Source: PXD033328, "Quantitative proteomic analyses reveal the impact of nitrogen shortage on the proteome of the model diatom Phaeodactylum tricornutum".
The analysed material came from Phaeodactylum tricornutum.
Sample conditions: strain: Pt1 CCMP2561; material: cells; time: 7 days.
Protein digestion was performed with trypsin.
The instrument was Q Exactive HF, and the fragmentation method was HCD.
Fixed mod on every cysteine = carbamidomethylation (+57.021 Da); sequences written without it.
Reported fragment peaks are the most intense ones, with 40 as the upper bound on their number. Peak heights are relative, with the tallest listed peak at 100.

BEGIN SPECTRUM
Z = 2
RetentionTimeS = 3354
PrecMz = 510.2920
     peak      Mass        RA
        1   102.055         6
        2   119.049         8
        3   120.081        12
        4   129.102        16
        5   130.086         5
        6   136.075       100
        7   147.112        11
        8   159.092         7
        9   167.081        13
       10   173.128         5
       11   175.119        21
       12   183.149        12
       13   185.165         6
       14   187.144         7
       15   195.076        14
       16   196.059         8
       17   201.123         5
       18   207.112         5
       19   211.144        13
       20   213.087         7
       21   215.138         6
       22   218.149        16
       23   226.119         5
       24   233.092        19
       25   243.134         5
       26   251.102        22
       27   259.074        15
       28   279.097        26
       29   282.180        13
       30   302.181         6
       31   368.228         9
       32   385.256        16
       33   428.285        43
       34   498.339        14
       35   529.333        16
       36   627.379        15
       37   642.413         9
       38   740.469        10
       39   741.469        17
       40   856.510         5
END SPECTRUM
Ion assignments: {"129.102": "y1-H2O", "130.086": "y1-NH3", "136.075": "immonium Y", "147.112": "y1", "183.149": "int(PL-CO)", "187.144": "int(LT-CO)", "201.123": "y2-NH3", "211.144": "int(PL)", "215.138": "int(LT)", "218.149": "y2", "251.102": "a2", "279.097": "b2", "282.180": "int(PLA)", "428.285": "y4", "529.333": "y5", "642.413": "y6", "856.510": "y8"}
Interpretation: YDVLTPLAK
Confidence in the match: high, 99%
Calculated mass: 1018.5699 Da
Precursor mass error: -0.4 ppm
Bonds covered: 7 of 8
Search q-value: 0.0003
Protein: Uncharacterized protein (PTTT1_LOCUS12891, A0A8J9S1Z5)
Organism: Phaeodactylum tricornutum
Order not fixed by the main ion series: P6-L7
Likely co-fragmented peptide: EM[Oxidation]IELPLR/2 at m/z 508.78, with y1 175.119, y3 385.256, y4 498.339, y5 627.379, y6 740.469